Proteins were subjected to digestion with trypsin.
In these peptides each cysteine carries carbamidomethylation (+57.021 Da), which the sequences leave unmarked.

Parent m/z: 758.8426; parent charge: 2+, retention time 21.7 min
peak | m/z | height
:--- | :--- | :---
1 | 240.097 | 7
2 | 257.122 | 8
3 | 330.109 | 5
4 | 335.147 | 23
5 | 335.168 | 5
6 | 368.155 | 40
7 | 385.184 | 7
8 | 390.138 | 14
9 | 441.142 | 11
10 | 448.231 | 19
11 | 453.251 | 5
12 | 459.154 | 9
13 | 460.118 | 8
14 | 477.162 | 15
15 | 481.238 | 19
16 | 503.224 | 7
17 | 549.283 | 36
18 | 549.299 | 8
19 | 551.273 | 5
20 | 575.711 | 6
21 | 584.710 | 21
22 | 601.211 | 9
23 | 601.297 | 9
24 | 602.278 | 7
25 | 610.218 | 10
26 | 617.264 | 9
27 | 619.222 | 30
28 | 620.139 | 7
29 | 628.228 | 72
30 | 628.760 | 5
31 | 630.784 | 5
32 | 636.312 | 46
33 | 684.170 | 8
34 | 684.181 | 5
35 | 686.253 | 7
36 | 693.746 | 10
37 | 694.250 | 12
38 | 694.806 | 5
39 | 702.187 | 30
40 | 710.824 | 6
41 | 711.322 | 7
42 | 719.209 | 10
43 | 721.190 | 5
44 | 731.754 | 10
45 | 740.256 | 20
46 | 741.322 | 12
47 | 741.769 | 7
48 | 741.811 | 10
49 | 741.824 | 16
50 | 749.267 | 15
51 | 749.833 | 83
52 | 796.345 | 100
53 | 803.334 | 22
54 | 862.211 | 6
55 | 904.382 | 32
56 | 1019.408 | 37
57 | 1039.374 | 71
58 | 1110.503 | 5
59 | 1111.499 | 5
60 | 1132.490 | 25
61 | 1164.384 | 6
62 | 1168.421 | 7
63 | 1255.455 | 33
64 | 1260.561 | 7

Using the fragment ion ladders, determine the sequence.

Precursor m/z 758.8426 at 2+ works out to 1515.671 Da neutral mass.

y fragments, read from the C-terminus, starting with one water and one proton (19.018):
y 390.138: +371.120 = an unresolved gap
y 503.224: +113.086 = L/I
y 617.264: +114.040 = N
y 803.334: +186.070 = maybe W, or A + D, or E + G; order not shown
y 904.382: +101.048 = T
y 1019.408: +115.026 = D
y 1132.490: +113.082 = L/I
y 1260.561: +128.071 = Q
From the last y ion to the intact peptide (MH+): 256.12 = possibly Q + Q

Beginning at a proton (1.007), read the b ions from the N-terminus:
b2 257.122: +256.115 = possibly Q + Q
b3 385.184: +128.062 = Q

What the steps support is [256.115]QLDT[186.070]NL[371.120]; they leave the rest open. Each L may be isoleucine.

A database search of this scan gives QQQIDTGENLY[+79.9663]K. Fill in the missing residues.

256.115: QQ, 256.117 by calculation
186.070: GE, 186.064 by calculation
371.120: Y[+79.9663]K, 371.125 by calculation
The peptide's calculated mass is 1515.661 Da.

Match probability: 0.99
Peak labels:
mz,ion
390.138,y2 +Y[+79.9663]K
503.224,y3 +L
617.264,y4 +N
803.334,y6 +GE
904.382,y7 +T
1019.408,y8 +D
1132.490,y9 +I
1260.561,y10 +Q
630.784,y10++
694.806,y11++ +Q
257.122,b2 +QQ
385.184,b3 +Q
240.097,b2-NH3
368.155,b3-NH3
481.238,b4-NH3
1110.503,b10-NH3
749.833,precursor-H2O++
1111.499,b10-NH3 isotope